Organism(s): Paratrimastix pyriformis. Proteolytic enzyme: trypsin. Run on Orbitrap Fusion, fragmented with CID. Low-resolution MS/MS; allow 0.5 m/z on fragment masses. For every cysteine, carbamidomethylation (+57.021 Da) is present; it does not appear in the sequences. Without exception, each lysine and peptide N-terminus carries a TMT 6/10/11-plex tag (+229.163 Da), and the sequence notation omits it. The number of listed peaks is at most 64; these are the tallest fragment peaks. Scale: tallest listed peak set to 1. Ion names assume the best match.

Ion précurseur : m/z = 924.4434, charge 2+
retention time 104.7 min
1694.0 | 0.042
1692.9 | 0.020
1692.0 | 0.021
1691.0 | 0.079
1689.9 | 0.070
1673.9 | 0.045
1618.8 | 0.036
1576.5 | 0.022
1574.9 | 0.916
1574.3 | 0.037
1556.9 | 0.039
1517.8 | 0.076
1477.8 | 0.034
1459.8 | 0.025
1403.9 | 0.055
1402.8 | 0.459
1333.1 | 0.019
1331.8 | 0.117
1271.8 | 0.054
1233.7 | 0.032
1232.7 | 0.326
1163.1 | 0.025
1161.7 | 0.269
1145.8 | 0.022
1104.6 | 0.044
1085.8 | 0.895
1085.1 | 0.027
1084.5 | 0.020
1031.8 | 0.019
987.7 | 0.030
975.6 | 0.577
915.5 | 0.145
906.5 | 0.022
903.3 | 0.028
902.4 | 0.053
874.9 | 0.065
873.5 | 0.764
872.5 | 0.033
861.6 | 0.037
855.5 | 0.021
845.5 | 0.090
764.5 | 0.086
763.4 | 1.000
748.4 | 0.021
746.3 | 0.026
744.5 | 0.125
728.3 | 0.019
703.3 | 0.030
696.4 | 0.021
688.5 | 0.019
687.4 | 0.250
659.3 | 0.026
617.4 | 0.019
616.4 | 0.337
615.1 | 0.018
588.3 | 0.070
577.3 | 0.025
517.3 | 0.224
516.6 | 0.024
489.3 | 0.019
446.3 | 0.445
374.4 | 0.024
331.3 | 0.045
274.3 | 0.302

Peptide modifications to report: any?
Negative.

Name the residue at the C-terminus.
Arginine, written R.

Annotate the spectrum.
274.3 → y2
577.3 → y5
763.4 → y6
975.6 → y8
1104.6 → y9
1161.7 → y10
1232.7 → y11
1331.8 → y12
1402.8 → y13
1517.8 → y14
331.3 → b1
517.3 → b3
616.4 → b4
687.4 → b5
744.5 → b6
873.5 → b7
1085.8 → b9
1271.8 → b10
1459.8 → b12
1574.9 → b13
1673.9 → b14
861.6 → y7-NH3
855.5 → b7-H2O
1556.9 → b13-H2O
588.3 → a4
845.5 → a7
446.3 → y4 or b2
915.5 → precursor-H2O++
617.4 → b4 M+1
688.5 → b5 M+1
764.5 → y6 M+1
1233.7 → y11 M+1
1403.9 → y13 M+1

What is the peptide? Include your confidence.
TDAVAGEPDWMGDVR
Confidence in the match: 0.99

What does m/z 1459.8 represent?
Ion b12 is the peak at m/z 1459.8: the first 12 residues (TDAVAGEPDWMG), charge 1+.

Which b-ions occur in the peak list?
b1, b3, b4, b5, b6, b7, b9, b10, b12, b13 and b14.

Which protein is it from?
Transmembrane protein (PAPYR_1423, A0ABQ8UTR9), residues 179 to 193.